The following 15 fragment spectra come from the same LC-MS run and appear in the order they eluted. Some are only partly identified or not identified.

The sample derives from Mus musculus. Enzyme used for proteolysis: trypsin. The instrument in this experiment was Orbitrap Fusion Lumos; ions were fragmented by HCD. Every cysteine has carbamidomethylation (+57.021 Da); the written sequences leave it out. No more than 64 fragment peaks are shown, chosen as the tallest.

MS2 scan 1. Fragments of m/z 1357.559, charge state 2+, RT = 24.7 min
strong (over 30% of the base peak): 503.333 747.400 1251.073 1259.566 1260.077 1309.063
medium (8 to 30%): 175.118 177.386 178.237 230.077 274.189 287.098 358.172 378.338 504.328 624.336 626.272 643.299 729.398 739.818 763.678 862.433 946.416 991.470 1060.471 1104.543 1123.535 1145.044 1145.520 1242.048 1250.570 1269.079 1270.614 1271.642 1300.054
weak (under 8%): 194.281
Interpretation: NDGVKESSES(ph)T(ph)NTTIEDEDTKVR
How sure: 20%
Other candidates: NDGVKESSES(ph)TNTT(ph)IEDEDTKVR, 15%; NDGVKESSES(ph)TNT(ph)TIEDEDTKVR, 15%; NDGVKESSEST(ph)NTT(ph)IEDEDTKVR, 5%
The peaks do not settle the modification site.
Annotation, taking the likeliest candidate: y1 (175.118), b2 (230.077), y2 (274.189), b3 (287.098), y4 (503.333), b6-NH3 (626.272), b6 (643.299), y6-H2O (729.398), y6 (747.400), y7 (862.433), b9 (946.416), y8 (991.470), y9 (1104.543)

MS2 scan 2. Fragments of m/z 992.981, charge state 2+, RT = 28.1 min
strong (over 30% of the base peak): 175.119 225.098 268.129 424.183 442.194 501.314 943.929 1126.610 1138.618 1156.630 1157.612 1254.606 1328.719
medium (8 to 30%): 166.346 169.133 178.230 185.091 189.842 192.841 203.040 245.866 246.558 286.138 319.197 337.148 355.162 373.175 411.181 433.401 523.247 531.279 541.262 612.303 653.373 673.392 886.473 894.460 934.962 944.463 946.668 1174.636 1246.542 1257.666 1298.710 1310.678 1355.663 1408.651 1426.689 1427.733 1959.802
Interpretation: SPTSSVATPSSTIST(ph)PTKR
How sure: 60%
Other candidates: SPTSSVATPSSTIS(ph)TPTKR, 15%; SPTSSVATPSST(ph)ISTPTKR, 5%
The peaks do not settle the modification site.
Annotation, taking the likeliest candidate: y1 (175.119), b2 (185.091), b3-H2O (268.129), b3 (286.138), b4-H2O (355.162), b4 (373.175), b5-H2O (442.194), y4 (501.314), b6-H2O (541.262), b7-H2O (612.303), y11-H3PO4 (1156.630), y11 (1254.606), y12-H3PO4 (1257.666), y13-H3PO4 (1328.719), y12 (1355.663), y13 (1426.689)

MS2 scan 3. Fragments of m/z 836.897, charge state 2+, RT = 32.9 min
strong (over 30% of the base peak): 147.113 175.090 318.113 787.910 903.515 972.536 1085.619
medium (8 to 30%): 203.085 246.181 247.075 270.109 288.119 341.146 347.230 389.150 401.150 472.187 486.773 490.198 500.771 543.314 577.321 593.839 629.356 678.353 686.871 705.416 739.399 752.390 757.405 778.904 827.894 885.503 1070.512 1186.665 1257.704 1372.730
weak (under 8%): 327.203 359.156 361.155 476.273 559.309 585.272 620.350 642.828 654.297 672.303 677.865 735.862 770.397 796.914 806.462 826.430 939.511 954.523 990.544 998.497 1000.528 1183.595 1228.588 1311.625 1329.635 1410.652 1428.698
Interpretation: AMDATLS(ph)PTKTETVK
How sure: 99%
Modified residues: phosphorylation on S7
Annotation: y1 (147.113), a2 (175.090), b2 (203.085), y2 (246.181), internal MD (247.075), internal DAT-H2O (270.109), internal DAT (288.119), b3 (318.113), internal PTK (327.203), y3 (347.230), a4 (361.155), b4 (389.150), b5-H2O (472.187), y4 (476.273), y9-H3PO4^2+ (486.773), b5 (490.198), y10-H3PO4^2+ (543.314), y5-H2O (559.309), y5 (577.321), b6-H2O (585.272), y11-H3PO4^2+ (593.839), y12-H3PO4^2+ (629.356), y11^2+ (642.828), b7-H3PO4 (672.303), y12^2+ (678.353), y13-H3PO4^2+ (686.871), y6 (705.416), y13^2+ (735.862), y14-H3PO4^2+ (752.390), parent-H3PO4^2+ (787.910), y7 (806.462), parent-H2O^2+ (827.894), y8-H2O (885.503), y8 (903.515), y9-H3PO4 (972.536), b10-H3PO4 (998.497), y9 (1070.512), y10-H3PO4 (1085.619), y10 (1183.595), y11-H3PO4 (1186.665), b12-H3PO4 (1228.588), y12-H3PO4 (1257.704), b13-H3PO4 (1329.635), y13-H3PO4 (1372.730), b14-H3PO4 (1428.698)

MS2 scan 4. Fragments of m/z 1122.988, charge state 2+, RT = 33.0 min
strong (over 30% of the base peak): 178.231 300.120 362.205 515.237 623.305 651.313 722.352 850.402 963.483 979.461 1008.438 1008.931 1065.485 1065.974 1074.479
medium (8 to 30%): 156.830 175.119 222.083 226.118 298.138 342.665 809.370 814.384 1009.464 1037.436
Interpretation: IPDSTHAQLES(ph)SSSSFESQK
How sure: 30%
Other candidates: IPDSTHAQLESSSSS(ph)FESQK, 20%; IPDSTHAQLESSSS(ph)SFESQK, 15%; IPDSTHAQLESSS(ph)SSFESQK, 15%
The peaks do not settle the modification site.
Annotation, taking the likeliest candidate: internal PDS (300.120), y3 (362.205), b6 (651.313), b7 (722.352), b8 (850.402), b9 (963.483), y18-H2O^2+ (1008.931)

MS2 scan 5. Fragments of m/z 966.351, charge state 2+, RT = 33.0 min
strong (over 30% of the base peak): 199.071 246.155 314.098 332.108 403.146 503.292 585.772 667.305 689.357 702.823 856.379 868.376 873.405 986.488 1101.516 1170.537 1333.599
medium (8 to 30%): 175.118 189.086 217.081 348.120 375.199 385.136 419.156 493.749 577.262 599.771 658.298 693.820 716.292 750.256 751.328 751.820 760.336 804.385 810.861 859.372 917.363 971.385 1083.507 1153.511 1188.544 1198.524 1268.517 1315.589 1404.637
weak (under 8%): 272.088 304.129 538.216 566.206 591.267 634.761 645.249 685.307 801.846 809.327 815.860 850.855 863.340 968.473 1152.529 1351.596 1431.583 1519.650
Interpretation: DTDAYS(ph)DLS(ph)DGEKEAR
How sure: 99%
Modified residues: phosphorylation on S6 and phosphorylation on S9
Annotation: y1 (175.118), a2 (189.086), b2-H2O (199.071), b2 (217.081), y2 (246.155), b3-H2O (314.098), b3 (332.108), y3 (375.199), b4-H2O (385.136), b4 (403.146), y9-H3PO4^2+ (493.749), y4 (503.292), a5 (538.216), b5 (566.206), y11-H3PO4^2+ (634.761), y6 (689.357), y12-H3PO4^2+ (716.292), b7-H3PO4 (750.256), y7 (804.385), y14-H3PO4^2+ (809.327), b8-H3PO4 (863.340), y8-H3PO4 (873.405), parent-H3PO4^2+ (917.363), y8 (971.385), y9-H3PO4 (986.488), y10-H3PO4 (1101.516), y11-H3PO4 (1268.517), y12-H3PO4 (1431.583)

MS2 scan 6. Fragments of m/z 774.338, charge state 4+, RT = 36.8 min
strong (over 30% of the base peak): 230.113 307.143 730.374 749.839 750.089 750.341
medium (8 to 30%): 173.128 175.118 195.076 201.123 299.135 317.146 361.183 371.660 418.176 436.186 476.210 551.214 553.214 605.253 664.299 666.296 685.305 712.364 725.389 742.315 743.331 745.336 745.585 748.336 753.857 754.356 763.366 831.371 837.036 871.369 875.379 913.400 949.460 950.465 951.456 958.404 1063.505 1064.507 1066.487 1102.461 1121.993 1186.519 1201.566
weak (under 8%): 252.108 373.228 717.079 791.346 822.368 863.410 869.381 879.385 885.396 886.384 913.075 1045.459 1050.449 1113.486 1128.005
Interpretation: MKLDHELSLDRES(ph)EAGTGSSEHEDGER
How sure: 30%
Other candidates: MKLDHELS(ph)LDRESEAGTGSSEHEDGER, 30%; MKLDHELSLDRESEAGT(ph)GSSEHEDGER, 15%; MKLDHELSLDRESEAGTGS(ph)SEHEDGER, 10%
The peaks do not settle the modification site.
Annotation, taking the likeliest candidate: y1 (175.118), internal AGT (230.113), y3 (361.183), y6^2+ (371.660), b3 (373.228), y7^2+ (436.186), y4 (476.210), y5 (605.253), y6 (742.315), parent-H3PO4^4+ (749.839), parent-H3PO4^4+ isotope (750.089), parent-H3PO4^4+ 2nd isotope (750.341), b6 (754.356), y7 (871.369), b20-H3PO4^2+ (1063.505), y21-H3PO4^2+ (1121.993), b21-H3PO4^2+ (1128.005), y22-H3PO4^2+ (1186.519)

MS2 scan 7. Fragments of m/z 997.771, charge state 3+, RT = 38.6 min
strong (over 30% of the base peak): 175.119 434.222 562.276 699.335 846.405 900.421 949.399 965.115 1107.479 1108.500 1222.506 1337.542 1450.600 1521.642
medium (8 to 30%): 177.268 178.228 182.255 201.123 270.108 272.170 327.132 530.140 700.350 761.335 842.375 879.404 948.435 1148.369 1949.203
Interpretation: GT(ph)ADETSKSGKQSIAIDDCTFHQCVR
How sure: 40%
Other candidates: GTADETSKS(ph)GKQSIAIDDCTFHQCVR, 20%; GTADETS(ph)KSGKQSIAIDDCTFHQCVR, 15%; GTADET(ph)SKSGKQSIAIDDCTFHQCVR, 5%
The peaks do not settle the modification site.
Annotation, taking the likeliest candidate: y1 (175.119), internal SI (201.123), b4-H3PO4 (327.132), y3 (434.222), y4 (562.276), y5 (699.335), y12^2+ (761.335), y6 (846.405), parent-H3PO4^3+ (965.115), y8 (1107.479), y9 (1222.506), y10 (1337.542), y11 (1450.600), y12 (1521.642)

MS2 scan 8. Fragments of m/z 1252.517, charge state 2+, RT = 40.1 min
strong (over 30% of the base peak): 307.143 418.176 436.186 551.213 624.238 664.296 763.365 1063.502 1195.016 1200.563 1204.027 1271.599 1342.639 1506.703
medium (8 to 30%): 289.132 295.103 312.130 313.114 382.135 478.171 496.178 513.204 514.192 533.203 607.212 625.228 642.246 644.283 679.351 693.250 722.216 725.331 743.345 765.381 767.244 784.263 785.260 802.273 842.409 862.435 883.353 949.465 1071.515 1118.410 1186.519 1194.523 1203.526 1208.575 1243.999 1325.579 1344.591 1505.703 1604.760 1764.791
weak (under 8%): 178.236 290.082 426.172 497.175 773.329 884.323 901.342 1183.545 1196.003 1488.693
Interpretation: ESNS(ph)NQCVYAAHNSVVIDECK
How sure: 65%
Other candidates: ES(ph)NSNQCVYAAHNSVVIDECK, 35%
The peaks do not settle the modification site.
Annotation, taking the likeliest candidate: y2-H2O (289.132), internal EC (290.082), y2 (307.143), b3-H2O (313.114), y3-H2O (418.176), y3 (436.186), b5-H3PO4 (514.192), y4-H2O (533.203), y4 (551.213), b6-H3PO4 (642.246), y5 (664.296), b6-H2O (722.216), y6 (763.365), b7-H3PO4 (802.273), y7 (862.435), b8-H3PO4 (901.342), y8 (949.465), y9 (1063.502), y10-NH3 (1183.545), y10 (1200.563), parent-H3PO4^2+ (1203.526), parent-H3PO4^2+ isotope (1204.027), parent-NH3^2+ (1243.999), y11 (1271.599), y12 (1342.639), y13-NH3 (1488.693), y13 (1505.703), y13 isotope (1506.703), y14 (1604.760), y15 (1764.791)

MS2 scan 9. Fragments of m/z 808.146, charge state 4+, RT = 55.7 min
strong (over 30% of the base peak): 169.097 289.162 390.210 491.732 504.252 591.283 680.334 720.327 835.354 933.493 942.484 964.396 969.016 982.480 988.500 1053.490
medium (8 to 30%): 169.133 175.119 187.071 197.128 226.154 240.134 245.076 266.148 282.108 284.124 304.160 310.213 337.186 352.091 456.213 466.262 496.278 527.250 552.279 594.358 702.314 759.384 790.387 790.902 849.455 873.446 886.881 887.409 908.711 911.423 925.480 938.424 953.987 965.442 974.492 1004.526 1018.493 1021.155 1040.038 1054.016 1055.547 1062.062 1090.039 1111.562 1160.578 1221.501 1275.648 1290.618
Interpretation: APPAGGSGSSAAAAAAAGGTEVRPRS(ph)VELGLEER
How sure: 50%
Other candidates: APPAGGSGSSAAAAAAAGGT(ph)EVRPRSVELGLEER, 40%
The peaks do not settle the modification site.
Annotation, taking the likeliest candidate: b2 (169.097), y1 (175.119), b3 (266.148), y2 (304.160), b4 (337.186), y33^4+ (790.387), b12 (911.423), y17-H3PO4^2+ (933.493), y18-H3PO4^2+ (969.016), y17^2+ (982.480), y19-H3PO4^2+ (1004.526), y32^3+ (1021.155), y20-H3PO4^2+ (1040.038), b14 (1053.490)

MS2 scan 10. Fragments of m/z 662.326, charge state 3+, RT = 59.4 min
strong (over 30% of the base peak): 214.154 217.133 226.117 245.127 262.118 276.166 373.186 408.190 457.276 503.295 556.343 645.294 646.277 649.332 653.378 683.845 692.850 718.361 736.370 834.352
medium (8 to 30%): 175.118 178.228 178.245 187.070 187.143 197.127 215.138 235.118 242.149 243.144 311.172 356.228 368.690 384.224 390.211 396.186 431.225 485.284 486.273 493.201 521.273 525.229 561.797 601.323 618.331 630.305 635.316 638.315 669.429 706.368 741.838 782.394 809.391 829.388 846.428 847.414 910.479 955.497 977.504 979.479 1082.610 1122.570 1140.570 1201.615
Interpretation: FNKIPFYLQPHAS(ph)SGAK
How sure: 60%
Other candidates: FNKIPFYLQPHASS(ph)GAK, 30%
The peaks do not settle the modification site.
Annotation, taking the likeliest candidate: b4-H2O^2+ (243.144), b2 (262.118), internal NKI (356.228), y8-H3PO4^2+ (368.690), b3-NH3 (373.186), b3 (390.211), internal PFY (408.190), y5-H3PO4 (431.225), b4-H2O (485.284), b4-NH3 (486.273), b4 (503.295), internal IPFY (521.273), internal PFYLQ (649.332), y13-H3PO4^2+ (692.850), y8-H3PO4 (736.370), y13^2+ (741.838), y8 (834.352), b7 (910.479), y10-H3PO4 (977.504), y11-H3PO4 (1140.570)

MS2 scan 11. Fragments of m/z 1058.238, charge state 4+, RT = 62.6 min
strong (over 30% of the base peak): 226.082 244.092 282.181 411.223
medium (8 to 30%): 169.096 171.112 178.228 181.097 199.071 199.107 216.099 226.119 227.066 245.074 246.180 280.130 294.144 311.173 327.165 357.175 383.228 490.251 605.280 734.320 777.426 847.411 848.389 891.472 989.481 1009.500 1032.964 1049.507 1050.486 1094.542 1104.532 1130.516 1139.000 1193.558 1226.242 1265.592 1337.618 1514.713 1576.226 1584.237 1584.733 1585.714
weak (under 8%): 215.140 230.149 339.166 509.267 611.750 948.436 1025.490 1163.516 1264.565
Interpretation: ENIPTPALEPQTTVIHNPDGNKES(ph)TESSNTTIEDEDVK
How sure: 55%
Other candidates: ENIPTPALEPQTTVIHNPDGNKEST(ph)ESSNTTIEDEDVK, 15%; ENIPTPALEPQTTVIHNPDGNKESTES(ph)SNTTIEDEDVK, 10%; ENIPTPALEPQTTVIHNPDGNKESTESS(ph)NTTIEDEDVK, 5%
The peaks do not settle the modification site.
Annotation, taking the likeliest candidate: internal PA (169.096), internal PT-CO (171.112), internal PT-H2O (181.097), internal PT (199.107), internal TI (215.140), a2 (216.099), b2-H2O (226.082), internal PQ (226.119), b2-NH3 (227.066), b2 (244.092), y2 (246.180), internal PAL (282.181), internal PQT (327.165), b3-H2O (339.166), b3 (357.175), internal TPAL (383.228), internal PALE (411.223), y4 (490.251), y5 (605.280), y6 (734.320), y7 (847.411), y8 (948.436), y19-H3PO4^2+ (1032.964), y9 (1049.507), y21-H3PO4^2+ (1139.000), y32^3+ (1193.558), y23-H3PO4^2+ (1264.565), y12 (1337.618), y29-H3PO4^2+ (1584.237), y29-H3PO4^2+ isotope (1584.733)

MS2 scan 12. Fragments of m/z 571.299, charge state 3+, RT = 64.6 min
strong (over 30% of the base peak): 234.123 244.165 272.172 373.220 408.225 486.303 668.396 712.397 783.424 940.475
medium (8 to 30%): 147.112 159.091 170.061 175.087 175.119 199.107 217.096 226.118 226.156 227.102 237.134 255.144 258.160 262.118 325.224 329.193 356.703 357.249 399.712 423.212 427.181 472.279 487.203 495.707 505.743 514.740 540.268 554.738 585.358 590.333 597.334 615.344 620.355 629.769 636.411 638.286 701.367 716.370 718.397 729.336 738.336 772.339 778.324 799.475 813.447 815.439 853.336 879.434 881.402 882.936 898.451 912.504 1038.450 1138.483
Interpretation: KLT(ph)PITYPQGLAMAK
How sure: 85%
Modified residues: phosphorylation on T3
Annotation: y1 (147.112), b3-H3PO4 (325.224), y8-NH3^2+ (399.712), y8^2+ (408.225), y6 (590.333), b6-H3PO4 (636.411), y7-NH3 (701.367), b6-H2O (716.370), y7 (718.397), b7-H3PO4 (799.475), y8 (815.439), b7-H2O (879.434)

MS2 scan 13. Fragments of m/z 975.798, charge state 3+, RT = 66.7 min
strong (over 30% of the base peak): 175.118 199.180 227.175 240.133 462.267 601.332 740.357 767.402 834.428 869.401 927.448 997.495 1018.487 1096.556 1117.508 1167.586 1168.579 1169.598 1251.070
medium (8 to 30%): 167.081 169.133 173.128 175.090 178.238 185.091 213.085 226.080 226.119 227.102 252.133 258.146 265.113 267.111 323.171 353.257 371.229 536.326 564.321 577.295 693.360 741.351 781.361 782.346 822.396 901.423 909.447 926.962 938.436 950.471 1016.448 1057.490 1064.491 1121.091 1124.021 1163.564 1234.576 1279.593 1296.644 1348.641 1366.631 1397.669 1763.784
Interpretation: LLEAHEEQNVDSYTEAVKEYDSISR
How sure: 99%
Modified residues: none
Annotation: y1 (175.118), a2 (199.180), b2 (227.175), internal KE-H2O (240.133), internal KE (258.146), y4 (462.267), b5 (564.321), y5 (577.295), b6 (693.360), y6 (740.357), b7 (822.396), y7 (869.401), b8 (950.471), y8 (997.495), b9 (1064.491), y9 (1096.556), b10 (1163.564), y10 (1167.586), y10 isotope (1168.579), y11-NH3 (1279.593), y11 (1296.644), y12 (1397.669)

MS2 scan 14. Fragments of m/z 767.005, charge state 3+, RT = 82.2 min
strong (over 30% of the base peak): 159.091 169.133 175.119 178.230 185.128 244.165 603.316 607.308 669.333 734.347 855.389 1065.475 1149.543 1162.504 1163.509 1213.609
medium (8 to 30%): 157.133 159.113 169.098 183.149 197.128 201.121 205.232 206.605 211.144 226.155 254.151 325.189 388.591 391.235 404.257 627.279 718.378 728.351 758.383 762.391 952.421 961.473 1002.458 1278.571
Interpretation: LAS(ph)IDEKNWPSDEMPDFPK
How sure: 90%
Modified residues: phosphorylation on S3
Annotation: a2 (157.133), immonium W (159.091), b2 (185.128), y2-H2O (226.155), y2 (244.165), b3-H3PO4 (254.151), y3 (391.235), y5 (603.316), y6 (734.347), y9 (1065.475), y10 (1162.504), y10 isotope (1163.509)

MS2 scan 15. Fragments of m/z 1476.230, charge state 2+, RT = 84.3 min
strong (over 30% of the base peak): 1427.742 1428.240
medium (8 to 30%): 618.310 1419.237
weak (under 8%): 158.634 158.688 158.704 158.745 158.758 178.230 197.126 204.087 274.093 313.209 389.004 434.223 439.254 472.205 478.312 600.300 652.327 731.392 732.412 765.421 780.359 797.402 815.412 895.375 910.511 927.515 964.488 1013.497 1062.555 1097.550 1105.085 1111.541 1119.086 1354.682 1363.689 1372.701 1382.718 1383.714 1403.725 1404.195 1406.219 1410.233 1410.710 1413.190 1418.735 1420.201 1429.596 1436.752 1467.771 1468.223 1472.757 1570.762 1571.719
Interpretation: RRGS(ph)GSVDETLFALPAASEPVIPSSAEK
How sure: 60%
Other candidates: RRGSGS(ph)VDETLFALPAASEPVIPSSAEK, 25%
The peaks do not settle the modification site.
Annotation, taking the likeliest candidate: b2 (313.209), y4 (434.223), b4-H3PO4 (439.254), y6-H2O (600.300), y6 (618.310), y7 (731.392), b7 (780.359), b8-H3PO4 (797.402), b8 (895.375), y9 (927.515), y14 (1382.718), y14 isotope (1383.714)